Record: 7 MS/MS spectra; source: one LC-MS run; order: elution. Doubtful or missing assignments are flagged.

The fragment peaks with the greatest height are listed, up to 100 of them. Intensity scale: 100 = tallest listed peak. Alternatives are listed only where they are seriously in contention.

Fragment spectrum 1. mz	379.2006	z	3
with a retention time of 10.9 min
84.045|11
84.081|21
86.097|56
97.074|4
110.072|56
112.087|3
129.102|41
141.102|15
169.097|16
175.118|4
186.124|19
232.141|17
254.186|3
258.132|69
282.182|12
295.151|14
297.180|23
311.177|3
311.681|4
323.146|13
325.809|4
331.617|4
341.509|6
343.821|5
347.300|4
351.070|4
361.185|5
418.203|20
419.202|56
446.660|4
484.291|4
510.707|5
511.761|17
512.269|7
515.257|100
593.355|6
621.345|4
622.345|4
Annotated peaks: 175.118 (y1+), 232.141 (y2+), 361.185 (y3+), 418.203 (y4+), 515.257 (y5+), 258.132 (y5++), 419.202 (y9++), 511.761 (y10++), 341.509 (y10+++), 484.291 (b5+), 621.345 (b6+), 311.177 (b6++), 282.182 (b2-NH3+), 141.102 (b2-H2O++), 593.355 (a6+), 323.146 (internal-GGAH), 84.045 (imm(E-H2O)), 86.097 (imm(L/I)), 110.072 (imm(H)), 112.087 (imm(R-NH3))
Putative peptide: LK[+57.0215]GGAHPGEGR
Posterior probability: 0.35
Close rivals: [+57.0215]-LKGGAHPGEGR, probability 0.05; something else, probability 0.60
Localization is not certain.

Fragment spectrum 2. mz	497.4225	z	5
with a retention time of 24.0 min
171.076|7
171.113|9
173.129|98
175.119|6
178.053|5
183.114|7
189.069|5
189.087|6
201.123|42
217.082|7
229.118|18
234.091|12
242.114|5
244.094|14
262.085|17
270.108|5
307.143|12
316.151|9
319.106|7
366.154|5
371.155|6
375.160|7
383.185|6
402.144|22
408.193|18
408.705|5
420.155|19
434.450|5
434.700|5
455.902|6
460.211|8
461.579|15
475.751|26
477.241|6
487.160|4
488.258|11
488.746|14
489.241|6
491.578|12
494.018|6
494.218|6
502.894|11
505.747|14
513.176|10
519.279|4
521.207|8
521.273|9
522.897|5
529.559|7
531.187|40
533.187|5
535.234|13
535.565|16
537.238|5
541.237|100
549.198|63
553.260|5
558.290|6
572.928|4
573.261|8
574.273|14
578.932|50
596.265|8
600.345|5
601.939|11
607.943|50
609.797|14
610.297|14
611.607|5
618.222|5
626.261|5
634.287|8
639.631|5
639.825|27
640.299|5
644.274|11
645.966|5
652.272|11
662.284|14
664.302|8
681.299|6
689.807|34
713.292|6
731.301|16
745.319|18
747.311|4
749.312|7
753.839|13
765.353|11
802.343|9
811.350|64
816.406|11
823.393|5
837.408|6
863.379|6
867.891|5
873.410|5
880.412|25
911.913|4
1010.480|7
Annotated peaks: 307.143 (y2+), 408.193 (y3+), 521.273 (y4+), 816.406 (y6+), 408.705 (y6++), 1010.480 (y8+), 505.747 (y8++), 574.273 (y9++), 383.185 (y9+++), 609.797 (y10++), 689.807 (y11++), 460.211 (y11+++), 753.839 (y12++), 502.894 (y12+++), 811.350 (y13++), 541.237 (y13+++), 867.891 (y14++), 578.932 (y14+++), 607.943 (y15+++), 262.085 (b2+), 319.106 (b3+), 420.155 (b4+), 549.198 (b5+), 662.284 (b6+), 749.312 (b7+), 681.299 (y11-NH3++), 745.319 (y12-NH3++), 802.343 (y13-H2O++), 402.144 (b4-H2O+), 531.187 (b5-H2O+), 644.274 (b6-H2O+), 731.301 (b7-H2O+), 234.091 (a2+), 634.287 (a6+), 494.018 (prec-NH3^5), 173.129 (internal-LS-CO), 183.114 (internal-LS-H2O), 201.123 (internal-LS), 229.118 (internal-LD), 244.094 (internal-DQ), 316.151 (internal-SLD), 494.218 (prec-NH3^5 13C), 610.297 (y10++ 13C)
Putative peptide: C[+57.0215]TGTELSLDQC[+57.0215]AHHGTH[+57.0215]ITC[+57.0215]K
Posterior probability: 0.50
Close rivals: C[+57.0215]TGTELSLDQC[+57.0215]AHH[+57.0215]GTHITC[+57.0215]K, probability 0.20; something else, probability 0.30
Localization is not certain.

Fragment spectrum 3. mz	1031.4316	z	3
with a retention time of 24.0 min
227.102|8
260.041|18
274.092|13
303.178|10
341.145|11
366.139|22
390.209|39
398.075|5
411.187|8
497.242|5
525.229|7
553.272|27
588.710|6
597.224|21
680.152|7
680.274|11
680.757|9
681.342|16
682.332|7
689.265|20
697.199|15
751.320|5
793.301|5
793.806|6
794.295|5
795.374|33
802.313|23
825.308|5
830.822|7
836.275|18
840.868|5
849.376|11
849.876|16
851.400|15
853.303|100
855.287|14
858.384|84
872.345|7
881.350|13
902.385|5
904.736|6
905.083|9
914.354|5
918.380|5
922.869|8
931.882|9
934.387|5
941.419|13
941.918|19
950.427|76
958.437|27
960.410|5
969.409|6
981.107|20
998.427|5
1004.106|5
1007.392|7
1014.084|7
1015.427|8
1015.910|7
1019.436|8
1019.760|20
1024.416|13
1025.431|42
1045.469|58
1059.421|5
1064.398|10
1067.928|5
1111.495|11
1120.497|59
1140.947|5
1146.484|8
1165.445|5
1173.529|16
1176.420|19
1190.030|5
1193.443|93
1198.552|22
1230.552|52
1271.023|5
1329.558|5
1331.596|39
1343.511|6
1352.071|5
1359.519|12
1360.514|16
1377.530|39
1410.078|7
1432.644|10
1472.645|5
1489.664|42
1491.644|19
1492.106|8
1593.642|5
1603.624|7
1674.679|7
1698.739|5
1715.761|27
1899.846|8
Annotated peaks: 303.178 (y2+), 390.209 (y3+), 553.272 (y4+), 795.374 (y6+), 958.437 (y7+), 1045.469 (y8+), 1173.529 (y9+), 1230.552 (y10+), 1331.596 (y11+), 1432.644 (y12+), 1489.664 (y13+), 1715.761 (y15+), 858.384 (y15++), 1899.846 (y17+), 950.427 (y17++), 1120.497 (y21++), 1198.552 (y22++), 697.199 (b5+), 853.303 (b6+), 1064.398 (b9+), 1193.443 (b10+), 597.224 (b10++), 1377.530 (b12+), 689.265 (b12++), 1603.624 (b14+), 802.313 (b14++), 830.822 (b15++), 881.350 (b16++), 931.882 (b17++), 1024.416 (b19++), 1067.928 (b20++), 941.419 (y7-NH3+), 1472.645 (y13-NH3+), 1698.739 (y15-NH3+), 849.376 (y15-H2O++), 849.876 (y15-NH3++), 941.918 (y17-NH3++), 1111.495 (y21-H2O++), 1190.030 (y22-NH3++), 836.275 (b6-NH3+), 1176.420 (b10-NH3+), 588.710 (b10-NH3++), 1359.519 (b12-H2O+), 680.757 (b12-NH3++), 793.806 (b14-NH3++), 872.345 (b16-H2O++), 922.869 (b17-H2O++), 1059.421 (b20-NH3++), 1140.947 (b21-NH3++), 825.308 (a6+), 1165.445 (a10+), 1025.431 (prec-H2O+++), 227.102 (internal-EP), 341.145 (internal-PGGE), 411.187 (internal-EPSP), 525.229 (internal-PGGEPS), 1360.514 (b12-H2O+ 13C)
Putative peptide: C[+57.0215]DNC[+47.9847]RRPGGEPSPEGTTGQSYNQYSQR
Posterior probability: 0.85
Close rivals: something else, probability 0.15
Mass error: -0.5 ppm
Organism: Homo sapiens

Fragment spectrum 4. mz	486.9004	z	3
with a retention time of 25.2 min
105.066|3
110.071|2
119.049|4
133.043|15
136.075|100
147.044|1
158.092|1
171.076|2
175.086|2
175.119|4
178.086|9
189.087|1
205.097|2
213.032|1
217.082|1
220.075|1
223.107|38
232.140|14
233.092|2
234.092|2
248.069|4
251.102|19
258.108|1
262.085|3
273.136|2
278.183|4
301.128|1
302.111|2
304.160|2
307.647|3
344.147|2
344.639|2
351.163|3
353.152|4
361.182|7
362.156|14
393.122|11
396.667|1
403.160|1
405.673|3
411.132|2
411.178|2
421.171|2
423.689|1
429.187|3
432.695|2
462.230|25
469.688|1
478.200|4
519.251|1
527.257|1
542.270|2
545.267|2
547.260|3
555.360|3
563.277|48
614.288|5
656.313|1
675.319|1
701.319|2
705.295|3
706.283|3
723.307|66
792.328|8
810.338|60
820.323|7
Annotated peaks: 175.119 (y1+), 361.182 (y2+), 547.260 (y3+), 675.319 (y4+), 301.128 (b2+), 429.187 (b3+), 542.270 (b4+), 656.313 (b5+), 158.092 (y1-NH3+), 411.178 (b3-H2O+), 273.136 (a2+), 519.251 (internal-YQIN), 110.071 (imm(H)), 136.075 (imm(Y))
Putative peptide: HYQINQQWE[+57.0215]R
Posterior probability: 0.75
Close rivals: something else, probability 0.25

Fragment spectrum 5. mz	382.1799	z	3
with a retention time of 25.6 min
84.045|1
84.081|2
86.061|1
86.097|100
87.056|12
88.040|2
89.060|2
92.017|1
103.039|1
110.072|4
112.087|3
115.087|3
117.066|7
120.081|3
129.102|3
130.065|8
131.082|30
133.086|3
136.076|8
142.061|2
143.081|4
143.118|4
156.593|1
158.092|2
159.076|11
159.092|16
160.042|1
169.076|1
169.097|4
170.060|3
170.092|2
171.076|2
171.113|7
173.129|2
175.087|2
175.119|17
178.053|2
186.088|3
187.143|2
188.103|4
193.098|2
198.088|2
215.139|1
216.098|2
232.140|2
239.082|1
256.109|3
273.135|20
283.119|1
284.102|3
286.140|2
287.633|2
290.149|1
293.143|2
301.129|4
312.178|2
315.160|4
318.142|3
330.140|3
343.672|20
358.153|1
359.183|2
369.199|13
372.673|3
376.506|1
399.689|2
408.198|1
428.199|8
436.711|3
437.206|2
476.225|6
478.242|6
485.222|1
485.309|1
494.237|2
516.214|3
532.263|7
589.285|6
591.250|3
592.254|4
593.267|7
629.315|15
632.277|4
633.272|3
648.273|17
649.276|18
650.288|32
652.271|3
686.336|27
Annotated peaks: 175.119 (y1+), 312.178 (y2+), 156.593 (y2++), 369.199 (y3+), 532.263 (y4+), 629.315 (y5+), 315.160 (y5++), 408.198 (y6++), 216.098 (b2+), 330.140 (b3+), 516.214 (b4+), 158.092 (y1-NH3+), 399.689 (y6-NH3++), 198.088 (b2-H2O+), 117.066 (a1+), 188.103 (a2+), 376.506 (prec-NH3+++), 318.142 (internal-PYG), 358.153 (internal-YGH), 87.056 (imm(N)), 110.072 (imm(H)), 112.087 (imm(R-NH3)), 136.076 (imm(Y)), 159.092 (imm(W))
Putative peptide: [+57.0215]-SANWPYGHR
Posterior probability: 0.65
Close rivals: something else, probability 0.35

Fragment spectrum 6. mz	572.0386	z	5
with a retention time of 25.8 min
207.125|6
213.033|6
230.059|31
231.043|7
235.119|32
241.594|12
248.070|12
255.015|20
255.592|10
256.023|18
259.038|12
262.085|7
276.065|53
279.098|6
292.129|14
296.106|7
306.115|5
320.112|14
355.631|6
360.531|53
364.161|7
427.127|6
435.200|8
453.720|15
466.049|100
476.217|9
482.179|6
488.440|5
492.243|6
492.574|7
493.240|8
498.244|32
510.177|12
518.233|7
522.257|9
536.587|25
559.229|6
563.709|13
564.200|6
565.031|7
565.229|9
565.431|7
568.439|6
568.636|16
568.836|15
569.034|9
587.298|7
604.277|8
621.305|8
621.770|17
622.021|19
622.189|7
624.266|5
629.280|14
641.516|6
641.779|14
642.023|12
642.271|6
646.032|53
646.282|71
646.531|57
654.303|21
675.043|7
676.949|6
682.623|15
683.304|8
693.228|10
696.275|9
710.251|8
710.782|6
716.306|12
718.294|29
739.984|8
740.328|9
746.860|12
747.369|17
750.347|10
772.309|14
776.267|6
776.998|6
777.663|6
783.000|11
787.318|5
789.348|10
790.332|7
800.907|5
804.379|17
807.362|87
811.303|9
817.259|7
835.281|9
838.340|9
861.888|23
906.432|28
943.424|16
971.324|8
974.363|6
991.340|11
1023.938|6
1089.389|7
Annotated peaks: 493.240 (y3+), 621.305 (y4+), 750.347 (y5+), 807.362 (y6+), 906.432 (y7+), 453.720 (y7++), 654.303 (y10++), 746.860 (y12++), 498.244 (y12+++), 804.379 (y13++), 536.587 (y13+++), 861.888 (y14++), 943.424 (y15++), 629.280 (y15+++), 682.623 (y16+++), 716.306 (y17+++), 739.984 (y18+++), 783.000 (y19+++), 276.065 (b2+), 510.177 (b4+), 255.592 (b4++), 320.112 (b5++), 710.251 (b6+), 355.631 (b6++), 811.303 (b7+), 971.324 (b8+), 476.217 (y3-NH3+), 604.277 (y4-NH3+), 789.348 (y6-H2O+), 790.332 (y6-NH3+), 248.070 (a2+), 482.179 (a4+), 568.439 (prec-H2O^5), 568.636 (prec-NH3^5), 364.161 (internal-PHE), 435.200 (internal-PHEA), 696.275 (internal-PHEATC[+57.0215]), 568.836 (prec-NH3^5 13C), 569.034 (prec-NH3^5 13C2), 747.369 (y12++ 13C)
Putative peptide: C[+57.0215]DPHEATC[+57.0215]YDDGKTYHVGEQW[+31.9898]QK
Posterior probability: 0.85
Close rivals: something else, probability 0.15
Mass error: +0.5 ppm
Organism: Homo sapiens

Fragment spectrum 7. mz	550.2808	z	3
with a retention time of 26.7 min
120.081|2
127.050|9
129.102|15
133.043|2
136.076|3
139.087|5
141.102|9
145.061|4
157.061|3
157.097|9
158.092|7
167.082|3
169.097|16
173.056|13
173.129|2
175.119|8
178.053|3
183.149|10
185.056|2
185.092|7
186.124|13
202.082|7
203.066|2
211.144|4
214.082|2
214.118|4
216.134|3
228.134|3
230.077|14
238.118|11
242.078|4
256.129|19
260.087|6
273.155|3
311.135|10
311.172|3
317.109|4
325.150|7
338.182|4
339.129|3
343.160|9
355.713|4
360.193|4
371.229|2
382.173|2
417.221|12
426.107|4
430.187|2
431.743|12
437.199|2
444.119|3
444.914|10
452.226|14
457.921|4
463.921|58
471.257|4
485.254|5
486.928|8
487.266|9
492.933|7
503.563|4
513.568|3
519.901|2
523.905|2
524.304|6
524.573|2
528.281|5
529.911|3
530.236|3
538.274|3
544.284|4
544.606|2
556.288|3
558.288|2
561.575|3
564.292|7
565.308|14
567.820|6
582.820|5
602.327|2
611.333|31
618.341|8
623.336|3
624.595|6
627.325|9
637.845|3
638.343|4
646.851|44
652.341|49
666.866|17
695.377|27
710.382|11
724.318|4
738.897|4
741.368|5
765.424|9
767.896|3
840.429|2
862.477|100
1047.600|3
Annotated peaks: 175.119 (y1+), 338.182 (y2+), 452.226 (y3+), 565.308 (y4+), 652.341 (y5+), 765.424 (y6+), 862.477 (y7+), 431.743 (y7++), 1047.600 (y8+), 524.304 (y8++), 567.820 (y9++), 611.333 (y10++), 646.851 (y11++), 695.377 (y12++), 463.921 (y12+++), 738.897 (y13++), 492.933 (y13+++), 173.056 (b2+), 260.087 (b3+), 158.092 (y1-NH3+), 602.327 (y10-H2O++), 637.845 (y11-H2O++), 638.343 (y11-NH3++), 242.078 (b3-H2O+), 339.129 (b4-H2O+), 145.061 (a2+), 544.284 (prec-H2O+++), 544.606 (prec-NH3+++), 141.102 (internal-PA-CO), 157.097 (internal-SP-CO), 167.082 (internal-SP-H2O), 169.097 (internal-PA), 183.149 (internal-PI-CO), 185.056 (internal-DS-H2O), 185.092 (internal-SP), 203.066 (internal-DS), 211.144 (internal-PI), 228.134 (internal-IN), 238.118 (internal-SPA-H2O), 256.129 (internal-SPA), 273.155 (internal-SK[+57.0215]), 343.160 (internal-SPAS), 528.281 (internal-PASSK[+57.0215]), 136.076 (imm(Y))
Putative peptide: GDSPASSK[+57.0215]PISINYR
Posterior probability: 0.90
Close rivals: n/a
Mass error: -0.7 ppm
Organism: Homo sapiens

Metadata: Origin (species): Homo sapiens. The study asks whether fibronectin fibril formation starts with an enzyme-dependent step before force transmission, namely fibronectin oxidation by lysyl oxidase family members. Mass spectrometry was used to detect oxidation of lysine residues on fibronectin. Proteins reduced with DTT, alkylated with iodoacetamide, trypsin digested in solution or in gel; C18 desalting; reverse-phase nanoLC on a Reprosil capillary; Q Exactive Plus or HF, positive mode, top 10 or top 18 HCD; MaxQuant or Andromeda search with lysine oxidation as a variable modification. Protease used: trypsin. Fragmented using HCD.